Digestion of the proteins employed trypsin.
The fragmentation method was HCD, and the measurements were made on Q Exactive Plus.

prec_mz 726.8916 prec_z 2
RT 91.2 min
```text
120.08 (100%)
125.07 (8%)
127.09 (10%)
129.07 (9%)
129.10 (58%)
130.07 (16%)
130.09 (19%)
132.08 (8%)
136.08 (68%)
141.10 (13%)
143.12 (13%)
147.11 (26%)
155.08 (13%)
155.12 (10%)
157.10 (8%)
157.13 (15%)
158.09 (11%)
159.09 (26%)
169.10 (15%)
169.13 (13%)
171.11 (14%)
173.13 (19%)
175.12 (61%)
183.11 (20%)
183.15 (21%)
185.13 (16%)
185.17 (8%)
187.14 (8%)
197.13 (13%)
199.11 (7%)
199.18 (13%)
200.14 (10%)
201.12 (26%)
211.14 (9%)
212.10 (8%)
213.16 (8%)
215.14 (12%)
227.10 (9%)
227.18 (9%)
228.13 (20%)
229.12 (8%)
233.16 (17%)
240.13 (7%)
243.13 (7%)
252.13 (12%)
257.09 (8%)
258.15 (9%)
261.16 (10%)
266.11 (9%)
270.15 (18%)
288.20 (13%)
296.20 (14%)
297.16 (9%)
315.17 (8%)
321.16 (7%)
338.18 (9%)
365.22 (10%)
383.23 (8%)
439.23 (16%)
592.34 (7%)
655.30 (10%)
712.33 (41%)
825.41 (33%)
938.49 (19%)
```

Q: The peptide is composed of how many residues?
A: Residue count: 14.

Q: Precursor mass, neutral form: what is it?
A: M = (m/z − 1.00728) × 2 = 1451.769 Da.

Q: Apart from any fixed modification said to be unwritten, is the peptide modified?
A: No modification to report.

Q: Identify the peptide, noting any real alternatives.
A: {"GGLSSLLLGSETYR": 0.99}

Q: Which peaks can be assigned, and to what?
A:
- imm(Y), 136.08
- y1-NH3, 158.09
- y1, 175.12
- a3, 200.14
- b3, 228.13
- internal-GLS-H2O, 240.13
- internal-GLS, 258.15
- b4-H2O, 297.16
- b4, 315.17
- y2-NH3, 321.16
- y2, 338.18
- y3, 439.23
- y5, 655.30
- y6, 712.33
- y7, 825.41
- y8, 938.49

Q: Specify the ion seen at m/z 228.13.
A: m/z 228.13 corresponds to b3, i.e. the first 3 residues (GGL), charge 1+.

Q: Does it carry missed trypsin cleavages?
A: Count: 0.

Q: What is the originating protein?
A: Universal stress protein UspE (AW09_000493, A0A080M1P5, Candidatus Accumulibacter), residues 120 to 133; number of other genes with the same peptide: 1.

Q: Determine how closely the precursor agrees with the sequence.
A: Theoretical m/z = 726.8883, thus error = +4.6 ppm.